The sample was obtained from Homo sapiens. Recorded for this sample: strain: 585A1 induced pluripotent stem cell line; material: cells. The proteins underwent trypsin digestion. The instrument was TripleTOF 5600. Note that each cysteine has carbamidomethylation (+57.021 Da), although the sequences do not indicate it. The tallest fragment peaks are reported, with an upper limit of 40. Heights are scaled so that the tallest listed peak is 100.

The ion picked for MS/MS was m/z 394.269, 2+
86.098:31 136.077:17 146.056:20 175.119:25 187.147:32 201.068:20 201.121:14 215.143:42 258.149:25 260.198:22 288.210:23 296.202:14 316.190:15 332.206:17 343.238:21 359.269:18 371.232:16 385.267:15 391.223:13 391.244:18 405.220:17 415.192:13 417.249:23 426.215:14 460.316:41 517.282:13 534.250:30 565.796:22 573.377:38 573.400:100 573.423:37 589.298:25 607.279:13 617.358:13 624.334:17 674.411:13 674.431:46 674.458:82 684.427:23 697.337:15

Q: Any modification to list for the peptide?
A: No, none to report.

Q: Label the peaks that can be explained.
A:
86.10 → imm L/I
187.15 → a2
215.14 → b2
260.20 → y2
316.19 → internal-TLT
359.27 → y3
385.27 → prec-H2O²⁺
460.32 → y4
573.40 → y5
674.46 → y6

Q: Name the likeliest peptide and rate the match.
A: LTLTVIK
ID confidence: 0.95
Could also be: none